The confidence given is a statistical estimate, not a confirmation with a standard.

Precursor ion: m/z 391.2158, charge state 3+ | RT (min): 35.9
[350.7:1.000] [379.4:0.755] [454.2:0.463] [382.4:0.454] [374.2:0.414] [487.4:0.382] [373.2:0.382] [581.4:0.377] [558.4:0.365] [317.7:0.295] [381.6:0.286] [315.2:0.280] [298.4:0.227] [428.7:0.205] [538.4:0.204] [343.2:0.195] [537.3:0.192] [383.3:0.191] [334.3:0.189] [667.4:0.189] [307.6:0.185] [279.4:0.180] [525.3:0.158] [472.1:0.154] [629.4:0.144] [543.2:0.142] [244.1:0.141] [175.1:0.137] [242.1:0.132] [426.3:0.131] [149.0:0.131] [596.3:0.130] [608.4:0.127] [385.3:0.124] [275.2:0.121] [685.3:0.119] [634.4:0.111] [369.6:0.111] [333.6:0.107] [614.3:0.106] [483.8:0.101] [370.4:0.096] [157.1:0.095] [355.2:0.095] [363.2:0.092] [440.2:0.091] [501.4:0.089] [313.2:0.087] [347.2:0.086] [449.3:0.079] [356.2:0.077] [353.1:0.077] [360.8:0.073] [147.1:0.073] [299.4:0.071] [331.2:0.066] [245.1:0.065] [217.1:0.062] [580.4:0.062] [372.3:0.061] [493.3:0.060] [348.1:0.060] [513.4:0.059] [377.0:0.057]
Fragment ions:
147.1  y(1) +K
275.2  y(2) +Q
487.4  y(4) +VL
558.4  y(5) +A
629.4  y(6) +A
315.2  y(6)(2+)
350.7  y(7)(2+) +A
428.7  y(9)(2+) +GV
493.3  y(10)(2+) +E
373.2  b(4)
543.2  b(6) +VA
614.3  b(7) +A
307.6  b(7)(2+)
685.3  b(8) +A
343.2  b(8)(2+)
449.3  b(10)(2+) +VL
355.2  b(4)-H2O
454.2  b(5)-H2O
525.3  b(6)-H2O
596.3  b(7)-H2O
667.4  b(8)-H2O
385.3  prec-H2O(3+)
Best candidate: EGEGVAAAVLQK (98%)
PTMs: none
Molecular formula: C50H86N14O18
Monoisotopic mass: 1170.6245 Da
Error: +1.0 ppm
Bonds covered: 9 of 11
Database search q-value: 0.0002
Order taken from the database: E1-G2, V9-L10

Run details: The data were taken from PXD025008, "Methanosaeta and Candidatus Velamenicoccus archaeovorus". Conditions of this sample: run type: fraction series; organism: Methanosaeta and Candidatus Velamenicoccus archaeovorus (enrichment culture); material: cells; medium: methanogenic medium with limonene as carbon source; extract: 10 000 S pellet (10kS cells); fraction: gel slice 04. Proteolytic enzyme: trypsin. Instrument and fragmentation method: LTQ Orbitrap Velos, CID. MS2 resolution: low (0.5 m/z tolerance).